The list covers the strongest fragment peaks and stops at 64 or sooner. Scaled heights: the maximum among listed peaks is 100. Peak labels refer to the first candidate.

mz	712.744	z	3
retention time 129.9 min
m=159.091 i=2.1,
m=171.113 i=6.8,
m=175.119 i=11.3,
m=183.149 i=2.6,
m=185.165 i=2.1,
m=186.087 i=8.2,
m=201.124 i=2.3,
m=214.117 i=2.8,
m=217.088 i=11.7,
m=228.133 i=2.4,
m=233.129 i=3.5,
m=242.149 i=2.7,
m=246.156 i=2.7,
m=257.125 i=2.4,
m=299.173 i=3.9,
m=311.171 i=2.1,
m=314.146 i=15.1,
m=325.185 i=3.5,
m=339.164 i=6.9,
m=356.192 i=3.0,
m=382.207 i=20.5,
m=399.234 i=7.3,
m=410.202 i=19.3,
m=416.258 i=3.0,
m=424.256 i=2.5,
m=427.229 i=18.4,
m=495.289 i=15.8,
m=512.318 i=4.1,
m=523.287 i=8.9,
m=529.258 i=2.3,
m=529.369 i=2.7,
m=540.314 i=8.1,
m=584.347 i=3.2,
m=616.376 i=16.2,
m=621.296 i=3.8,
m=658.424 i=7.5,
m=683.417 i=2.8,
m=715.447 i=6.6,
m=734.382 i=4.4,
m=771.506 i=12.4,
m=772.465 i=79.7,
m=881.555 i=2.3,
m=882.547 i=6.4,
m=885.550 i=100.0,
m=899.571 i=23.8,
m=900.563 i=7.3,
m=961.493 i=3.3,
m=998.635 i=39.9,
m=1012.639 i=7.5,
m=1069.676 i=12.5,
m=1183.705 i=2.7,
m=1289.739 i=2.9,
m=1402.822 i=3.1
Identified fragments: 175.119 -> y1 +R, 529.369 -> y4 +LIK, 658.424 -> y5 +E, 771.506 -> y6 +I, 899.571 -> y7 +Q, 1012.639 -> y8 +I, 1289.739 -> y10 +NY, 1402.822 -> y11 +L, 734.382 -> b6, 961.493 -> b8 +LN, 881.555 -> y7-H2O, 882.547 -> y7-NH3, 356.192 -> b3-H2O, 183.149 -> a2
Sequence: LPYFNVLNYIQIELIKR - 0.90
Formula: C103H162N24O25; Monoisotopic mass: 2135.2143 Da; Bonds covered: 9 of 16; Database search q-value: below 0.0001; Protein: Phosphoenolpyruvate carboxylase (ppc, Q8DV10); Taxon: Streptococcus mutans
Another precursor seems to contribute: LGANAILGVSIAVAR (2+), giving 171.113 -> b2, 242.149 -> b3, 246.156 -> y2, 416.258 -> y4, 427.229 -> b5, 540.314 -> b6, 616.376 -> y6, 715.447 -> y7, 772.465 -> y8, 885.550 -> y9, 998.635 -> y10, 1183.705 -> y12

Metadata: The sample was prepared from Streptococcus mutans serotype C. Sample conditions: material: cytoplasmic membrane; medium: Terleckyj defined medium; genotype: srtA deletion. The proteins had been digested by trypsin. Which instrument? Q Exactive HF.